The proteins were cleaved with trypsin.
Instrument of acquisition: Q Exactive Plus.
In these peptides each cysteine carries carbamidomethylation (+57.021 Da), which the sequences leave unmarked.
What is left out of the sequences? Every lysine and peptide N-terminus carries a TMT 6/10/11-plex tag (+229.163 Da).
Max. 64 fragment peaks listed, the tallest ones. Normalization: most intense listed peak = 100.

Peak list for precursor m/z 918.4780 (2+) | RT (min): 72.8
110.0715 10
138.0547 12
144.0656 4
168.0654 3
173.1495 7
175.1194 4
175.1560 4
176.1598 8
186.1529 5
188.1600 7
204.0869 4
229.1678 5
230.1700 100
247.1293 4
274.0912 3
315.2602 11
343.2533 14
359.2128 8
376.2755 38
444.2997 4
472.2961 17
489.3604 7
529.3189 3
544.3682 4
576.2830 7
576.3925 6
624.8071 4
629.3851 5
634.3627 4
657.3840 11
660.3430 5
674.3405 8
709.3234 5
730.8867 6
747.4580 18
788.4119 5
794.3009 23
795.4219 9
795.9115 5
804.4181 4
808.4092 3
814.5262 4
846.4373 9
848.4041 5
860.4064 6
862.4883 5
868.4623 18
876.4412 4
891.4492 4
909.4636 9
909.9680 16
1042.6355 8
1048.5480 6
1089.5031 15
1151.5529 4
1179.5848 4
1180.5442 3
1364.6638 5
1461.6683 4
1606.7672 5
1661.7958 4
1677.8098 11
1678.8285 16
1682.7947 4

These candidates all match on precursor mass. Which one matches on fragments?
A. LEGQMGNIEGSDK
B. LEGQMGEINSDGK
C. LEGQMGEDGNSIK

Best fit: C

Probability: 99%
Fragment annotation: 230.1700 tag ion, 315.2602 a1, 343.2533 b1, 376.2755 y1, 444.2997 a2, 472.2961 b2, 489.3604 y2, 529.3189 b3, 576.3925 y3, 629.3851 a4, 657.3840 b4, 747.4580 y5, 788.4119 b5, 862.4883 y6, 909.4636 parent-H2O^2, 909.9680 parent-NH3^2, 1048.5480 y8, 1089.5031 b8, 1179.5848 y9, 1364.6638 y11